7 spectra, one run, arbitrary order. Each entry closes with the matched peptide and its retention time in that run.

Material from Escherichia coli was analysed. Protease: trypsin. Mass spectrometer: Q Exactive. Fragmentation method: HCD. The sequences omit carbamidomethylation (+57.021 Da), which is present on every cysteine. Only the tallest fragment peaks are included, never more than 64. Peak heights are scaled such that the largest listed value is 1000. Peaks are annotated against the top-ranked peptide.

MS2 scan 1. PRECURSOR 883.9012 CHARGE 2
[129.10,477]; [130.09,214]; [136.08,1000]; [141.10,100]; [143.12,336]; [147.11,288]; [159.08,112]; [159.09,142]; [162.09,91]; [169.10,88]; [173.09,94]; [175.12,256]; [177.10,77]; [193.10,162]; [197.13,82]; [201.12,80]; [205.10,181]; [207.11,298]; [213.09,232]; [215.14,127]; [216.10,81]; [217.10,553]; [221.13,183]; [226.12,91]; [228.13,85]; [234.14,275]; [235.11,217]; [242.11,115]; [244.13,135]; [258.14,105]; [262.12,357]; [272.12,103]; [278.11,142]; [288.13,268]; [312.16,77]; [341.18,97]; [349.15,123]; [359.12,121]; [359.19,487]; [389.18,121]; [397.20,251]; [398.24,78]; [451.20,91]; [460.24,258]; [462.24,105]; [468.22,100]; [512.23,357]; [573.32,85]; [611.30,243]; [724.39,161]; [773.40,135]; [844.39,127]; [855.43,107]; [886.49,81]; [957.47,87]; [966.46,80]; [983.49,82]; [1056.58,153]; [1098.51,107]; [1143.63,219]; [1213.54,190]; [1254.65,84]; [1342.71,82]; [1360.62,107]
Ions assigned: 129.10: y1-H2O; 130.09: y1-NH3; 136.08: immonium Y; 147.11: y1; 159.08: internal-SA; 173.09: internal-AT; 207.11: a2; 217.10: b2-H2O; 234.14: y2; 235.11: b2; 288.13: b3-H2O; 389.18: b4-H2O; 512.23: y4; 611.30: y5; 724.39: y6; 855.43: y7; 966.46: y8-NH3; 983.49: y8; 1098.51: y9; 1213.54: y10; 1360.62: y11
Best candidate: FSATFDDQMLVDYSK
Estimated probability: 0.99
Likely interfering peptide: FGGYAQSGLLAEITPDK, 2+, precursor 883.95. Ions: 205.10: b2; 262.12: b3; 359.19: y3; 460.24: y4; 573.32: y5; 773.40: y7; 886.49: y8; 1143.63: y11; 1342.71: y13
RT (min): 67.4

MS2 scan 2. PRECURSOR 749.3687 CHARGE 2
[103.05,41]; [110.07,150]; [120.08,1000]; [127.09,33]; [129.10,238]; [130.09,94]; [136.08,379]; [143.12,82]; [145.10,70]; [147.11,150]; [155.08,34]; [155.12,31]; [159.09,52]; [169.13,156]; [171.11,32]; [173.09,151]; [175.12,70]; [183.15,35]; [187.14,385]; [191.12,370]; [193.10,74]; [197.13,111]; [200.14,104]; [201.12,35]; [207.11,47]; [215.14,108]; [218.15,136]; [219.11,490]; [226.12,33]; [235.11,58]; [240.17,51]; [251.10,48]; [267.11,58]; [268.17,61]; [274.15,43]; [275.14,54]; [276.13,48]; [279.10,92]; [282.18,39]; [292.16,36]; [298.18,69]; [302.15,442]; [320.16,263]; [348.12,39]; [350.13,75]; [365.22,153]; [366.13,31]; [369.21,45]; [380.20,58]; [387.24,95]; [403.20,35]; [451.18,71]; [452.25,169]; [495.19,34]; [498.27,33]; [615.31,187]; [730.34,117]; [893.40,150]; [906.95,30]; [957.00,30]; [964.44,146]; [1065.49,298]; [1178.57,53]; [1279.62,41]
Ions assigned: 120.08: immonium F; 129.10: y1-H2O; 130.09: y1-NH3; 136.08: immonium Y; 145.10: internal-AT-CO; 147.11: y1; 155.08: internal-AT-H2O; 173.09: internal-AT; 187.14: internal-TI-CO; 191.12: a2; 197.13: internal-TI-H2O; 200.14: y2-H2O; 201.12: y2-NH3; 207.11: internal-AY-CO; 215.14: internal-TI; 218.15: y2; 219.11: b2; 235.11: internal-AY; 251.10: internal-YS; 279.10: internal-YD; 292.16: a3; 302.15: b3-H2O; 320.16: b3; 348.12: internal-DYS-H2O; 350.13: internal-AYD; 365.22: y3; 366.13: internal-DYS; 451.18: internal-TAYD; 452.25: y4; 615.31: y5; 730.34: y6; 893.40: y7; 964.44: y8; 1065.49: y9; 1178.57: y10; 1279.62: y11
Best candidate: FATITAYDYSFAK
Estimated probability: 0.99
RT (min): 59.6

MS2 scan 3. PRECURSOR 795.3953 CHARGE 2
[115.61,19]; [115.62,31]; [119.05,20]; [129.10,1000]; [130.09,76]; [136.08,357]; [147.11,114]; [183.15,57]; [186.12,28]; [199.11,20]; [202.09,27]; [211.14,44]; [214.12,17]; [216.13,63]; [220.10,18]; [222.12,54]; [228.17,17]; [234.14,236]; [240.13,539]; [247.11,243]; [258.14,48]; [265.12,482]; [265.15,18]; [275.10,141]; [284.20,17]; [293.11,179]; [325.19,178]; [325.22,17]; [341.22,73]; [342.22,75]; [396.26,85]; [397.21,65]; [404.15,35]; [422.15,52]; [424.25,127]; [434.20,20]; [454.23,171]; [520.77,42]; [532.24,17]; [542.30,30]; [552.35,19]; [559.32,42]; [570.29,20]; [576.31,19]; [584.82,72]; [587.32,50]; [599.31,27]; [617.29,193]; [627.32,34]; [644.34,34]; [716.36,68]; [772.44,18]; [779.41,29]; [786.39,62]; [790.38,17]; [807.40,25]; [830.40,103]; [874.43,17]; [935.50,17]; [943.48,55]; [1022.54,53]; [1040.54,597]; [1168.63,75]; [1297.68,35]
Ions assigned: 129.10: y1-H2O; 130.09: y1-NH3; 136.08: immonium Y; 147.11: y1; 183.15: internal-PL-CO; 186.12: internal-NV-CO; 211.14: internal-PL; 214.12: internal-NV; 216.13: y2-H2O; 234.14: y2; 240.13: internal-EK-H2O; 258.14: internal-EK; 265.12: a2; 275.10: b2-H2O; 293.11: b2; 325.19: internal-PLN; 397.21: y3; 404.15: b3-H2O; 422.15: b3; 424.25: internal-PLNV; 434.20: internal-NVYG; 454.23: y4; 520.77: y9++; 532.24: b4-H2O; 576.31: y10-NH3++; 584.82: y10++; 587.32: internal-PLNVY; 617.29: y5; 644.34: internal-PLNVYG; 716.36: y6; 786.39: p-H2O++; 830.40: y7; 874.43: b7; 943.48: y8; 1022.54: y9-H2O; 1040.54: y9; 1168.63: y10; 1297.68: y11
Best candidate: EYEKPLNVYGYSK
Estimated probability: 0.99
RT (min): 33.2

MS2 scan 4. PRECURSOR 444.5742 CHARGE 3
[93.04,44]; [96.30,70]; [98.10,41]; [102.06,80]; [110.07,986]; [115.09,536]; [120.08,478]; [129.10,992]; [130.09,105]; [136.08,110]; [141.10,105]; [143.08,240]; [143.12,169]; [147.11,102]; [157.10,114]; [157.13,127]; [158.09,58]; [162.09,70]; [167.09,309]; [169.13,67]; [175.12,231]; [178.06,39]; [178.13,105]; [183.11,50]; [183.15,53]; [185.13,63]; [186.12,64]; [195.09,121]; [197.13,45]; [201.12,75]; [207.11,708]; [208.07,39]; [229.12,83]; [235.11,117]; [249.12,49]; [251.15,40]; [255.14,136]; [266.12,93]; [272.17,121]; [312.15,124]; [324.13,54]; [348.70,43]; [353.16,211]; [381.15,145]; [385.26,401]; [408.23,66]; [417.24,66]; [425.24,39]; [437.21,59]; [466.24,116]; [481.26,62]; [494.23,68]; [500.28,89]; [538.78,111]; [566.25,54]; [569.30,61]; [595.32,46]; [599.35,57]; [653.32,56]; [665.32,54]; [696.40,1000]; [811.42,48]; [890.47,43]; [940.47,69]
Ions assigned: 110.07: immonium H; 115.09: a2; 143.08: b2; 157.13: internal-AL-CO; 158.09: y1-NH3; 167.09: internal-GH-CO; 169.13: internal-PV-CO; 175.12: y1; 185.13: internal-AL; 195.09: internal-GH; 197.13: internal-PV; 201.12: internal-LD-CO; 229.12: internal-LD; 255.14: y2-NH3; 266.12: internal-AGH; 272.17: y2; 312.15: internal-PVD; 348.70: y6++; 381.15: internal-DAGH; 385.26: y3; 408.23: y7-H2O++; 417.24: y7++; 425.24: internal-PVDL; 481.26: y9++; 500.28: y4; 538.78: y10++; 595.32: y11++; 599.35: y5; 696.40: y6
Best candidate: AALDAGHPVDLPR
Estimated probability: 0.99
RT (min): 33.8

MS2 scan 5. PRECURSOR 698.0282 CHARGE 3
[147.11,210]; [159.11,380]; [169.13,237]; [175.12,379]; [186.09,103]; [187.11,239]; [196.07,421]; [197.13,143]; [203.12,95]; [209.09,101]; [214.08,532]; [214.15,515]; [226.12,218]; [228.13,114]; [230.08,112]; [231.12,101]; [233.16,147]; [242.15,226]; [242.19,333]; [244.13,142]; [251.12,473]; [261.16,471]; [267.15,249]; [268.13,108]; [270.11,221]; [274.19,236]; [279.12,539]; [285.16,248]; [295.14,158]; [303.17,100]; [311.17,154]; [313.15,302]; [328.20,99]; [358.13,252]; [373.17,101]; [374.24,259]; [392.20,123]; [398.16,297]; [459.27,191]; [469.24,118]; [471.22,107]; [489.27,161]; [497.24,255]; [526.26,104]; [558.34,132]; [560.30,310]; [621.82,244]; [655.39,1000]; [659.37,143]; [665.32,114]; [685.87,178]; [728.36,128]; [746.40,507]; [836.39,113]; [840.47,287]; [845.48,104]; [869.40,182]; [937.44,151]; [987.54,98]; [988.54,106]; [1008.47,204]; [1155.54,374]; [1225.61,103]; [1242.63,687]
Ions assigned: 147.11: y1; 214.08: b3-H2O; 244.13: y2-NH3; 261.16: y2; 270.11: internal-PGD; 313.15: b4-H2O; 373.17: internal-SVAD; 374.24: y3; 392.20: internal-MFL; 398.16: internal-PGDQ; 489.27: y4; 497.24: internal-PGDQV; 560.30: y5; 621.82: y12++; 659.37: y6; 665.32: b13-NH3++; 685.87: y13++; 746.40: y7; 845.48: y8; 1225.61: y12-NH3; 1242.63: y12
Best candidate: GSSVMFLKPGDQVSVADLNK
Estimated probability: 0.99
RT (min): 55.5

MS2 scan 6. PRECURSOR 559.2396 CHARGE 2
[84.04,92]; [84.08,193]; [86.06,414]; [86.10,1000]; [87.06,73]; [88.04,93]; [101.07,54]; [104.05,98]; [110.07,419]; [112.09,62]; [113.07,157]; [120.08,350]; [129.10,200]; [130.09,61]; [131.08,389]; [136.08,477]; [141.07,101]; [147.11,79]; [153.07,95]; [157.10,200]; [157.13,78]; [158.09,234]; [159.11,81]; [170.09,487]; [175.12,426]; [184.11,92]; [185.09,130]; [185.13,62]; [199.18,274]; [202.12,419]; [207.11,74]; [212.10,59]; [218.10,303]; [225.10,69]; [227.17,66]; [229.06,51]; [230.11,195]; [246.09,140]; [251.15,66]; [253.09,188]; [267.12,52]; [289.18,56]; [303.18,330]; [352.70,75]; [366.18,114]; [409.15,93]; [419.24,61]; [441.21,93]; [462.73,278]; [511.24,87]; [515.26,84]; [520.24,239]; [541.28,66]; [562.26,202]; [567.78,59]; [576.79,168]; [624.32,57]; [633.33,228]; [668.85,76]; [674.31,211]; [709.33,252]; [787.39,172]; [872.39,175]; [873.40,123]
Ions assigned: 87.06: a1; 88.04: immonium D; 104.05: immonium M; 112.09: immonium R-NH3; 120.08: immonium F; 136.08: immonium Y; 158.09: y1-NH3; 175.12: y1; 218.10: a2; 229.06: b2-NH3; 246.09: b2; 303.18: y3; 409.15: b3; 562.26: y6; 709.33: y7; 872.39: y8
Best candidate: NMYFSGDGAR
Estimated probability: 0.99
RT (min): 29.7

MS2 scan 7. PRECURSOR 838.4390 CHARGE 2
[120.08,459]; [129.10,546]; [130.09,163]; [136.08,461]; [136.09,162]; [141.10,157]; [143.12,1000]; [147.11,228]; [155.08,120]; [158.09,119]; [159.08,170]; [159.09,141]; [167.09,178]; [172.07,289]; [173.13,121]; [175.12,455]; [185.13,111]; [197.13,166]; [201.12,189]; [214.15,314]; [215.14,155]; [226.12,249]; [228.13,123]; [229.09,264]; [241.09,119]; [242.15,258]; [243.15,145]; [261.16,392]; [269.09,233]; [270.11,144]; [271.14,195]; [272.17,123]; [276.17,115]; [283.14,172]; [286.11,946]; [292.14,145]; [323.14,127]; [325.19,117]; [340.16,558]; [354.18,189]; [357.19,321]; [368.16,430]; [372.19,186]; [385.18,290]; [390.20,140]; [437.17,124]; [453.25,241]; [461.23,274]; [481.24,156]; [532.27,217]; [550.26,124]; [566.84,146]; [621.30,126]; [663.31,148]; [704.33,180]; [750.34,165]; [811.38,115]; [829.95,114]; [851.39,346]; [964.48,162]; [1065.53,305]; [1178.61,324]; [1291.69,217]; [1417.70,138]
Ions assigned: 129.10: y1-H2O; 130.09: y1-NH3; 147.11: y1; 172.07: b2; 229.09: b3; 243.15: y2-H2O; 261.16: y2; 269.09: b4-NH3; 271.14: internal-GGGV; 286.11: b4; 357.19: a5; 368.16: b5-NH3; 372.19: y3-H2O; 385.18: b5; 390.20: y3; 461.23: y4; 481.24: b6-NH3; 532.27: y5; 663.31: y6; 750.34: y7; 851.39: y8; 964.48: y9; 1065.53: y10; 1178.61: y11; 1291.69: y12
Best candidate: NGGGVILTITSMAAENK
Estimated probability: 0.99
RT (min): 65.9